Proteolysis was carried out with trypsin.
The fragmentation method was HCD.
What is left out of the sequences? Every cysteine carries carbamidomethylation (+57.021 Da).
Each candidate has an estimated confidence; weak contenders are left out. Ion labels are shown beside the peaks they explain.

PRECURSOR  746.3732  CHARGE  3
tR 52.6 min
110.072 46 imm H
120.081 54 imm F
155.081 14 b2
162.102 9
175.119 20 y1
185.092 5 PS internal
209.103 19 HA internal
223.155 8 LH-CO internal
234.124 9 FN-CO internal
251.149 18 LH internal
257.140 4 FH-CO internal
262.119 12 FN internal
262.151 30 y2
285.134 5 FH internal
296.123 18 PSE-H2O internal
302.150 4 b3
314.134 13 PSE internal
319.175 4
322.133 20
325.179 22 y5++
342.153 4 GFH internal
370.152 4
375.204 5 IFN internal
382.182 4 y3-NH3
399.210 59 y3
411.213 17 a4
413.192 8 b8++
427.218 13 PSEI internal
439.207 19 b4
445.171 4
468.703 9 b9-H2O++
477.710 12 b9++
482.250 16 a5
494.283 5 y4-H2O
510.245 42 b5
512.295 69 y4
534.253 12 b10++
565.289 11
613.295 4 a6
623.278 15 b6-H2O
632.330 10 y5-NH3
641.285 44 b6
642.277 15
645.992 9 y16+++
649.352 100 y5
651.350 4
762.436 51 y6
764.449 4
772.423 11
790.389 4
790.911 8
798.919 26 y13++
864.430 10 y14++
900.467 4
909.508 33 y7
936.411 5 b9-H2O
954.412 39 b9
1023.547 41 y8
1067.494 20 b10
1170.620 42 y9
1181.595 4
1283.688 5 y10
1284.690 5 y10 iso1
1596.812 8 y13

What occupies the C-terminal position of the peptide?
R = arginine.

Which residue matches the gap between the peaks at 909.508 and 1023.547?
It works out to 114.039, which fits asparagine (N) (residue mass 114.043).

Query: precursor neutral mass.
The m/z less the proton mass (1.00728), all multiplied by 3, is 2236.098 Da.

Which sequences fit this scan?
PGFHAMPSEIFNFLHLHSR
Conf.: secure